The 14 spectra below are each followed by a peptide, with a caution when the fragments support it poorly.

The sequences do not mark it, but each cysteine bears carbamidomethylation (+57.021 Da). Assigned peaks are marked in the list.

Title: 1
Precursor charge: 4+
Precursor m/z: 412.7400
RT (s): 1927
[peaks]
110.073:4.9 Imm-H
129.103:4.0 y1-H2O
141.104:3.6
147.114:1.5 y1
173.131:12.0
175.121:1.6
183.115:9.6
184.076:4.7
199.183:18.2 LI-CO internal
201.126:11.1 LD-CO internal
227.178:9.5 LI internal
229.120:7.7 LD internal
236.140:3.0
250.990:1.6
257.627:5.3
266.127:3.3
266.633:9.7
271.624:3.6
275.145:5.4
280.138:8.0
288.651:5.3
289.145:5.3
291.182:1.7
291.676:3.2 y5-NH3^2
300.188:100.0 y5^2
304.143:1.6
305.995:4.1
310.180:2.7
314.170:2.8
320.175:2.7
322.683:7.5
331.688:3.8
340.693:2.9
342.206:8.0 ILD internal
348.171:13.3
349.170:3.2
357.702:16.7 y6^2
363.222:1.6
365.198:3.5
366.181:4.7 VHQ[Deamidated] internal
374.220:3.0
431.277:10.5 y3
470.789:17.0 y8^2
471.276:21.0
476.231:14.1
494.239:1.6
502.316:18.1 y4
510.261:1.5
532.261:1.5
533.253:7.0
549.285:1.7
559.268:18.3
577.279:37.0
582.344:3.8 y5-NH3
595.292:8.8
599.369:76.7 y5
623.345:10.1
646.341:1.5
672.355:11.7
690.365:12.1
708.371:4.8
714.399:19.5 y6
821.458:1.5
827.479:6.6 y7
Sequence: KVHQ[Deamidated]TLILDPAQRK (prob. 55%); else KVHQTLILDPAQRK with an M+1 precursor (prob. 40%)
Measured neutral mass: 1646.931 Da

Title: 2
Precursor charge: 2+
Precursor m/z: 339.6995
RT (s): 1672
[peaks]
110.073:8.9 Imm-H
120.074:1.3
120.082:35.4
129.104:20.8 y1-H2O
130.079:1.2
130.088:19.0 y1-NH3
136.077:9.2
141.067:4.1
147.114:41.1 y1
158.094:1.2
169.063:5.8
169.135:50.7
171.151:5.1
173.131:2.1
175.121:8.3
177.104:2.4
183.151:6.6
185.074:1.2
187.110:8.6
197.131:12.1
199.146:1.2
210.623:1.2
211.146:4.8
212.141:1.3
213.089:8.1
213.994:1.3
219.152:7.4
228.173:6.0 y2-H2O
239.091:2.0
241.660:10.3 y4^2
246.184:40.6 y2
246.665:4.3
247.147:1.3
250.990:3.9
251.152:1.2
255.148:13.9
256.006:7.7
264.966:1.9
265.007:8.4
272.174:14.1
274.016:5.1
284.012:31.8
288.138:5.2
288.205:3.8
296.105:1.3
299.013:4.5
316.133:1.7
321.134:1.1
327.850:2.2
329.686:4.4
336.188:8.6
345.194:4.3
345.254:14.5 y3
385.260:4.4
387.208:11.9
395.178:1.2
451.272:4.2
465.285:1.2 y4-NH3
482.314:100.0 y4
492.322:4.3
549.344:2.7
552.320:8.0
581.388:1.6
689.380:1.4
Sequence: [Acetyl]-GPHVVK (prob. 95%)
Error: -2.4 ppm
Bonds covered: 4 of 5
Measured neutral mass: 677.384 Da
Order not fixed by the main ion series: G1-P2

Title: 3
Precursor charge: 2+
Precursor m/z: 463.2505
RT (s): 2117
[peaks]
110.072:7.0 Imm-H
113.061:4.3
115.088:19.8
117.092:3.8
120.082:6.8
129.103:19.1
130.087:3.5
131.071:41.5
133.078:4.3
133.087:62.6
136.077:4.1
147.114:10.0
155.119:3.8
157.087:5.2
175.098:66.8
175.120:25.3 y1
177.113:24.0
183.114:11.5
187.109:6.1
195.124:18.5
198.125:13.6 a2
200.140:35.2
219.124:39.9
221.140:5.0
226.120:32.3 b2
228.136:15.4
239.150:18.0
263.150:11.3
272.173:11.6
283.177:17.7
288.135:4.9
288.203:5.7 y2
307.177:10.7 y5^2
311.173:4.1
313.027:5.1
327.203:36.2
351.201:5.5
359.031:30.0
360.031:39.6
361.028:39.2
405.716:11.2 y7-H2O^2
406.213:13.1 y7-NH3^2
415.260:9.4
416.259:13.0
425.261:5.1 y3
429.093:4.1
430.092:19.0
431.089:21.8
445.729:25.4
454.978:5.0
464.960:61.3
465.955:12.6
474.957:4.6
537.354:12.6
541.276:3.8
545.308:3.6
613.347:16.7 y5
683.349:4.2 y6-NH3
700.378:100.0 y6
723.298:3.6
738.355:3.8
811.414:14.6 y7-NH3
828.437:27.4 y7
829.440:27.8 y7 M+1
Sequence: PQSSTHIR (prob. 99%)
Error: +9.4 ppm
Bonds covered: 6 of 7
Measured neutral mass: 924.486 Da
Order not fixed by the main ion series: S4-T5

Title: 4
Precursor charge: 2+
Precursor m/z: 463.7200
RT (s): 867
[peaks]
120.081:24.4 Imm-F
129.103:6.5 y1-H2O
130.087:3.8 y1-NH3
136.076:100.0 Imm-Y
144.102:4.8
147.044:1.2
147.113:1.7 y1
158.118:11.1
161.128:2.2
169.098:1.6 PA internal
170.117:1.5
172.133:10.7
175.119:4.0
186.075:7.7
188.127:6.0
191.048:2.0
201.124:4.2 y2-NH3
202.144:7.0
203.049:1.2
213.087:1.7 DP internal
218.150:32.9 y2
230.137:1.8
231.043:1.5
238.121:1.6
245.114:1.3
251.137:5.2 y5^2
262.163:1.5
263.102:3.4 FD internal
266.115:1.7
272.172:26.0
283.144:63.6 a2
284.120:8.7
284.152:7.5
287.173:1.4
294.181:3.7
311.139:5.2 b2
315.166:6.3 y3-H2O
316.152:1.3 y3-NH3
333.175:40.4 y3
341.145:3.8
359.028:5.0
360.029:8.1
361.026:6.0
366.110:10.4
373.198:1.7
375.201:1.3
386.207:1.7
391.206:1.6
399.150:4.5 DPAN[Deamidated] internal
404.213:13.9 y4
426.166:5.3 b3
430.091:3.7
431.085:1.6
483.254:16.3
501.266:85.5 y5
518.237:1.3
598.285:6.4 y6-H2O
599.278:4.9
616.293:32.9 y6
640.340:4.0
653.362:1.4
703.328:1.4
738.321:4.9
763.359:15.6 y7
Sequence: YFDPAN[Deamidated]AK (prob. 90%)
Error: +7.9 ppm
Bonds covered: 7 of 7
Measured neutral mass: 925.425 Da
Order not fixed by the main ion series: none

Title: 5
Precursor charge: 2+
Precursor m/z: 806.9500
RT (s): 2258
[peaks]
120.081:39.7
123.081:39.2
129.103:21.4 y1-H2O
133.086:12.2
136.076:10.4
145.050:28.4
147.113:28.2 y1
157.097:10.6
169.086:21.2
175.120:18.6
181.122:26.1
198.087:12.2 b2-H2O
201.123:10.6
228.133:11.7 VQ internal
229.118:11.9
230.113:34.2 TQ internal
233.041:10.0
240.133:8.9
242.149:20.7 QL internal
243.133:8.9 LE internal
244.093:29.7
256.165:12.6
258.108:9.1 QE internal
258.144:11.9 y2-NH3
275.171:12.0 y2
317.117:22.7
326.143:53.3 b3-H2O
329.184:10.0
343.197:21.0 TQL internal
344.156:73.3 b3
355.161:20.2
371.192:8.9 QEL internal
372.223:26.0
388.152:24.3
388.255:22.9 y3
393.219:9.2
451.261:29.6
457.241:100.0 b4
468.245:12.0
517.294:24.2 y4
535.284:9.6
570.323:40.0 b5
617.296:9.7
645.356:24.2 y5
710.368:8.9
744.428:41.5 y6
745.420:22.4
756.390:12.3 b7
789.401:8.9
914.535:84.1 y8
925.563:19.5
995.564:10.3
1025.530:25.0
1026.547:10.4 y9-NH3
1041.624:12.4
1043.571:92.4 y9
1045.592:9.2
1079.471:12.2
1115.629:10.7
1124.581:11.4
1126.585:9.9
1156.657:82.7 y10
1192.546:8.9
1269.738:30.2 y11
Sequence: [Carbamyl]-ATQLLEGLVQELQK (prob. 99%)
Error: +1.4 ppm
Bonds covered: 11 of 13
Measured neutral mass: 1611.885 Da
Order not fixed by the main ion series: A1-Q3

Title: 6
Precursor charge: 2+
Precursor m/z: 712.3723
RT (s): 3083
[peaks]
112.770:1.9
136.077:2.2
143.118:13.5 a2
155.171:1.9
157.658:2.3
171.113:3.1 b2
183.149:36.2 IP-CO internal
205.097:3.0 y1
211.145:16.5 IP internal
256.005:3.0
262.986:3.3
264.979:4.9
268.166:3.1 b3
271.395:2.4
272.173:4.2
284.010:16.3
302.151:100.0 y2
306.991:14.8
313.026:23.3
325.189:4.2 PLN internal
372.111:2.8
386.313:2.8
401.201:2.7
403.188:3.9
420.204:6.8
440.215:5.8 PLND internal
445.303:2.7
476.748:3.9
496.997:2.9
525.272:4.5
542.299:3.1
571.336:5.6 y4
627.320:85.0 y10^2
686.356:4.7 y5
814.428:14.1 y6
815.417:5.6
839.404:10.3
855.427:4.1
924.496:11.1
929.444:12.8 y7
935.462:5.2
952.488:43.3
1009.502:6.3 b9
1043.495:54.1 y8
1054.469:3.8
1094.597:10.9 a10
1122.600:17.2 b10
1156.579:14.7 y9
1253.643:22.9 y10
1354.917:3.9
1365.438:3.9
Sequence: GIPLNDQDRIPW (prob. 99%)
Error: +3.1 ppm
Bonds covered: 10 of 11
Measured neutral mass: 1422.730 Da
Order not fixed by the main ion series: G1-I2

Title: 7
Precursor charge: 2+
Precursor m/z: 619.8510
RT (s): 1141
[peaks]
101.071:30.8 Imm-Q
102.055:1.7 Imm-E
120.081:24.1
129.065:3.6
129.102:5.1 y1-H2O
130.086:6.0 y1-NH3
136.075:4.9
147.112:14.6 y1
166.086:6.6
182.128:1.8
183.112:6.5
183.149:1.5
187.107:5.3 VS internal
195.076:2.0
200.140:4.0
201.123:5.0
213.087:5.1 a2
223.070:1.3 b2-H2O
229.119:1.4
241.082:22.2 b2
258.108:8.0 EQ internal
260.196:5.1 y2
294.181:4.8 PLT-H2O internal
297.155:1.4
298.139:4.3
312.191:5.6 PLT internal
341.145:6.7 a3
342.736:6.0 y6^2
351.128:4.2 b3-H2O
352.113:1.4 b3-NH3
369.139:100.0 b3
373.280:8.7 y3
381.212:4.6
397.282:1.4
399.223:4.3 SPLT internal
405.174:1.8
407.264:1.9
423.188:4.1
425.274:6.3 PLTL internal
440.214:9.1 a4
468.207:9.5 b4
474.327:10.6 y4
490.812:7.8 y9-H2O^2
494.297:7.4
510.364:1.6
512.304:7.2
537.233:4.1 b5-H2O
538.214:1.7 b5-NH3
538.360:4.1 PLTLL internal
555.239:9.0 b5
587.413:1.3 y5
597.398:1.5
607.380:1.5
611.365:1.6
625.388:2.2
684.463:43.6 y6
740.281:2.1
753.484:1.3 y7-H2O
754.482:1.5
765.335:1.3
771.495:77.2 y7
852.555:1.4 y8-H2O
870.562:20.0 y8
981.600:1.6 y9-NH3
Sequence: [Gln->pyro-Glu]-QEQVSPLTLLK (prob. 99%)
Error: -3.5 ppm
Bonds covered: 9 of 10
Measured neutral mass: 1237.687 Da
Order not fixed by the main ion series: Q1-E2

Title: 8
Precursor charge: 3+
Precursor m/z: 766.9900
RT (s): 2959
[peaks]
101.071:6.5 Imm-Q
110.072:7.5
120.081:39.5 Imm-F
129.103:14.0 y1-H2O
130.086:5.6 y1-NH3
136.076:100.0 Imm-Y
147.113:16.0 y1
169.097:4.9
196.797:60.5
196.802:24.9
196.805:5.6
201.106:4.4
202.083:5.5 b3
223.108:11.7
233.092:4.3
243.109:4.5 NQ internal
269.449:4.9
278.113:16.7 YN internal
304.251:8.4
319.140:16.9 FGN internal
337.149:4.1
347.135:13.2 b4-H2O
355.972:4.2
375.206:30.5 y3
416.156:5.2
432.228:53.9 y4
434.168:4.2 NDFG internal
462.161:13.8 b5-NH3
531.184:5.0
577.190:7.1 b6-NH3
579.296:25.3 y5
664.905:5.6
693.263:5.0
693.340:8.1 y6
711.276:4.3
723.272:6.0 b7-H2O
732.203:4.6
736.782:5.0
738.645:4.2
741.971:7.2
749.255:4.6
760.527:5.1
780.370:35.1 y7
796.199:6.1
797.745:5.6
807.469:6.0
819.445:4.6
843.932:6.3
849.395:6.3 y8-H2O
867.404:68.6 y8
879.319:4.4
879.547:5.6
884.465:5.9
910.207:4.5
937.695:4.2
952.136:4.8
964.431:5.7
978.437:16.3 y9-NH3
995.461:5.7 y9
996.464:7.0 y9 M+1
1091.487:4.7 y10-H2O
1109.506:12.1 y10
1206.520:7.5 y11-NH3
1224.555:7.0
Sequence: GGSYNDFGNYNNQSSNFGPMK with an M+1 precursor (prob. 55%); else GGSYNDFGN[Deamidated]YNNQSSNFGPMK (prob. 25%); else GGSYNDFGNYN[Deamidated]NQSSNFGPMK (prob. 5%)
Measured neutral mass: 2297.948 Da (M+1 peak)

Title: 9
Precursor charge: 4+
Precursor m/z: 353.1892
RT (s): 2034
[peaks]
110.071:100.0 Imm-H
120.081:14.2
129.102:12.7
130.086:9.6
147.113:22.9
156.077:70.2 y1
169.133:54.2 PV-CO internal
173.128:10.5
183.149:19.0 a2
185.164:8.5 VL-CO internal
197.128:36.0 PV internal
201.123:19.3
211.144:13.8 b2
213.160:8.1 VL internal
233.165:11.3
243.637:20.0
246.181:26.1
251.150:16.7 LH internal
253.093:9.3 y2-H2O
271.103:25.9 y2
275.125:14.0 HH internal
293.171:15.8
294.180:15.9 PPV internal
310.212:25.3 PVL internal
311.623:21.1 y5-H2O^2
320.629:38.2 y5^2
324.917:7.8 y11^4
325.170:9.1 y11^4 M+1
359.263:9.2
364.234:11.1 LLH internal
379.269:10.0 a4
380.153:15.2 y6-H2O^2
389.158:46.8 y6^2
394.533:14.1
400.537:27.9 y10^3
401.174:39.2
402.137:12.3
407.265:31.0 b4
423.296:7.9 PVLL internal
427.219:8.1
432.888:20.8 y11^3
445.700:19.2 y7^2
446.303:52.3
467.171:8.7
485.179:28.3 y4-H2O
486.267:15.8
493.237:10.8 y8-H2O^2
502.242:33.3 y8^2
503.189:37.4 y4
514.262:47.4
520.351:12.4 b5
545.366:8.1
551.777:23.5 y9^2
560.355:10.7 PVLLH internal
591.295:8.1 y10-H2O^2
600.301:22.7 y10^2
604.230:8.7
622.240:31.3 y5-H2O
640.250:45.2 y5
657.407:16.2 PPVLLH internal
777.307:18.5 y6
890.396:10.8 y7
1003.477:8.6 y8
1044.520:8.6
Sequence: LPPVLLHHTMDH (prob. 99%)
Error: -0.6 ppm
Bonds covered: 10 of 11
Measured neutral mass: 1408.728 Da
Order not fixed by the main ion series: T9-M10

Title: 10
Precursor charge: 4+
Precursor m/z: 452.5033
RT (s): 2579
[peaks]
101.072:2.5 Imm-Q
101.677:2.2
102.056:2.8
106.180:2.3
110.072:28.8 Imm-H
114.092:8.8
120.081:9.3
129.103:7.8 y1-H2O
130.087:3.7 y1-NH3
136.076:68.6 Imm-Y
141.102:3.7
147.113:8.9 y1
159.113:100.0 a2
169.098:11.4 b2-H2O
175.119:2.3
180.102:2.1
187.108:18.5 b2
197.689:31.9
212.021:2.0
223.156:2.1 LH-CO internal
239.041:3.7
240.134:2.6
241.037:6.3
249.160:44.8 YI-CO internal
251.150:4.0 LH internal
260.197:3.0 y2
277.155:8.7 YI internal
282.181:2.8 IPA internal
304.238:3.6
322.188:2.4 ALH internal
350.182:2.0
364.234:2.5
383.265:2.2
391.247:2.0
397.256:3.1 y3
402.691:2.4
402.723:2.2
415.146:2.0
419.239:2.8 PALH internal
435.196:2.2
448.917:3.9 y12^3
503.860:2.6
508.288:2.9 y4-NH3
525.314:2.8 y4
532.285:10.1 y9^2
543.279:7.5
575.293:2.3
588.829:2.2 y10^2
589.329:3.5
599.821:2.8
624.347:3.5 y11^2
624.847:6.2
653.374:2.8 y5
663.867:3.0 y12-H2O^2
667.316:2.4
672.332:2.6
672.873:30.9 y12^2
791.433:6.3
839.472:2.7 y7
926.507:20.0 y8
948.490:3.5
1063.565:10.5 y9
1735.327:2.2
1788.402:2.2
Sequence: SVYIPALHSSVQQHLK (prob. 99%)
Error: +2.9 ppm
Bonds covered: 12 of 15
Measured neutral mass: 1805.984 Da
Order not fixed by the main ion series: S1-V2, Y3-I4, S10-V11

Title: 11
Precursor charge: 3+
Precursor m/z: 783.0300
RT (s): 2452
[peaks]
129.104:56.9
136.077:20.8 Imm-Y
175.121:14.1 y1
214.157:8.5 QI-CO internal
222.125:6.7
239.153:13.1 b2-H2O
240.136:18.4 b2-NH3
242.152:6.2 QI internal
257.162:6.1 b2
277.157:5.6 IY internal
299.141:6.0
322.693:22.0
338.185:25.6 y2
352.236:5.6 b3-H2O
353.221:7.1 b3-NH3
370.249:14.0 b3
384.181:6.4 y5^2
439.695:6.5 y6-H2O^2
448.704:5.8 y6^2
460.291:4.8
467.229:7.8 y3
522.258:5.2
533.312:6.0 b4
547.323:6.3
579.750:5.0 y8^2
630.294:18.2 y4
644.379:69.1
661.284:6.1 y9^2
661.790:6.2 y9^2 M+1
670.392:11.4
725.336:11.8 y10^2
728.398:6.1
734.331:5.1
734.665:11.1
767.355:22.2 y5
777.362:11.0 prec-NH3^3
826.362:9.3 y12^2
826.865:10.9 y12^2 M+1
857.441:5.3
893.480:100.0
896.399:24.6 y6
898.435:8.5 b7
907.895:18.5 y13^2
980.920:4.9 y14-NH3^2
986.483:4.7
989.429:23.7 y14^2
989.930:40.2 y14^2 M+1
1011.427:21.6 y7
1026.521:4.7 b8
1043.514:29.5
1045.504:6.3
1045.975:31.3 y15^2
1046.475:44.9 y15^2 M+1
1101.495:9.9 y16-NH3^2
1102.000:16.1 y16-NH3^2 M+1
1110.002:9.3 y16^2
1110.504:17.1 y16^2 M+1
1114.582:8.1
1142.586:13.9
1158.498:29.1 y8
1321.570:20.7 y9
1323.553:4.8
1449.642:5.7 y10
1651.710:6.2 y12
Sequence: KQIYYSDKYFDEHYEYR (prob. 99%)
Error: +3.8 ppm
Bonds covered: 15 of 16
Measured neutral mass: 2346.068 Da
Order not fixed by the main ion series: S6-D7

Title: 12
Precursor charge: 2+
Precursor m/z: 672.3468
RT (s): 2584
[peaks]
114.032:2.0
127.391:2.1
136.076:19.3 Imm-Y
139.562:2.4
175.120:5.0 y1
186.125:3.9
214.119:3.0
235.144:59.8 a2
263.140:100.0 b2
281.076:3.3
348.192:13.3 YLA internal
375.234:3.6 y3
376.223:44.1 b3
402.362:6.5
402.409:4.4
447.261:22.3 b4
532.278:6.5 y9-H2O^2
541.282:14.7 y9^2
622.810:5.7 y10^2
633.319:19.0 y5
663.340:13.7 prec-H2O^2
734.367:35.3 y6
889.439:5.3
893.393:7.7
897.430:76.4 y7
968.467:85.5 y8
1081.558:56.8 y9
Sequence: VYLAYTEESLR (prob. 99%)
Error: +1.6 ppm
Bonds covered: 8 of 10
Measured neutral mass: 1342.679 Da
Order not fixed by the main ion series: S9-L10

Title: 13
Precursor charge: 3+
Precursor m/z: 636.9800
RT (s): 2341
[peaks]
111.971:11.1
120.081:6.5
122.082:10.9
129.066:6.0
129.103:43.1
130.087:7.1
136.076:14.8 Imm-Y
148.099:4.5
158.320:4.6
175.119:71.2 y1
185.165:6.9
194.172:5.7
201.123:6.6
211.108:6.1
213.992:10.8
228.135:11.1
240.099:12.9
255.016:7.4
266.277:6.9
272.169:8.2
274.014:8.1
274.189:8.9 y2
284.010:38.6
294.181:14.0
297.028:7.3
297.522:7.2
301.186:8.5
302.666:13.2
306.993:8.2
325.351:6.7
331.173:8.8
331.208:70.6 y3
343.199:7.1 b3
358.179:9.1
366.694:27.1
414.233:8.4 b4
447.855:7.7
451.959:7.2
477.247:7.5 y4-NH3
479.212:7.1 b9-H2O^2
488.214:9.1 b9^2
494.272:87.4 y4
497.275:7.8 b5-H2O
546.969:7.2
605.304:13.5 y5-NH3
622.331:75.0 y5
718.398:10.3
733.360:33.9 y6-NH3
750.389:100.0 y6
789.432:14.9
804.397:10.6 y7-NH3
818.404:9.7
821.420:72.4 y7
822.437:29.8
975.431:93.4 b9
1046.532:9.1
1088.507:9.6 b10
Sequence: KVDATEESDLAQQYGVR (prob. 99%)
Error: -2.3 ppm
Bonds covered: 10 of 16
Measured neutral mass: 1907.918 Da
Order not fixed by the main ion series: K1-D3, T5-D9

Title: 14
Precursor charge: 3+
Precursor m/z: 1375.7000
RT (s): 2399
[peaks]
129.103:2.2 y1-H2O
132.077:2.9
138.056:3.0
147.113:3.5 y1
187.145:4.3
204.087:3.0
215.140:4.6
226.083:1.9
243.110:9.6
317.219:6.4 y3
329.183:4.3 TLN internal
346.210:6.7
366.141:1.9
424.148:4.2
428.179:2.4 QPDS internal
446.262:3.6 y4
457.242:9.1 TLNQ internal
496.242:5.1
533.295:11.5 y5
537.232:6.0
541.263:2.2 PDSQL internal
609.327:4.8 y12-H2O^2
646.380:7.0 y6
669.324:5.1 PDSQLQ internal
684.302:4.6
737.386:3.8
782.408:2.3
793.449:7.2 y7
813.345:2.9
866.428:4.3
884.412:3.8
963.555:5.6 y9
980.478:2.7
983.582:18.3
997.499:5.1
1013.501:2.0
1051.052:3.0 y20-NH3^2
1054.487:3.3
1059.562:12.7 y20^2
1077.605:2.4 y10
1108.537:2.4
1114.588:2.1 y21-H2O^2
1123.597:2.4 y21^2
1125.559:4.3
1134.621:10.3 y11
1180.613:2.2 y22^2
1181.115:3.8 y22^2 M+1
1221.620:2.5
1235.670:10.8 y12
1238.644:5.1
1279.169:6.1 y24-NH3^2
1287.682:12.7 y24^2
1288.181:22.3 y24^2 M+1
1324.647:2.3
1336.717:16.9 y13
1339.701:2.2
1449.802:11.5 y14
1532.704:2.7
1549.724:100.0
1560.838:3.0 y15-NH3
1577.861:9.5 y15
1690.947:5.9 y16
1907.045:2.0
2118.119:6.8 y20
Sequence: EAQIHEGFQELLRTLNQPDSQLQLTTGNGLFLSEGLK (prob. 90%)
Error: -9.6 ppm
Bonds covered: 18 of 36
Measured neutral mass: 4124.078 Da
Order not fixed by the main ion series: E1-R13, T14-L15, P18-Q21, G29-L30, G35-L36

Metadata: Derived from Homo sapiens. Fragmented by HCD.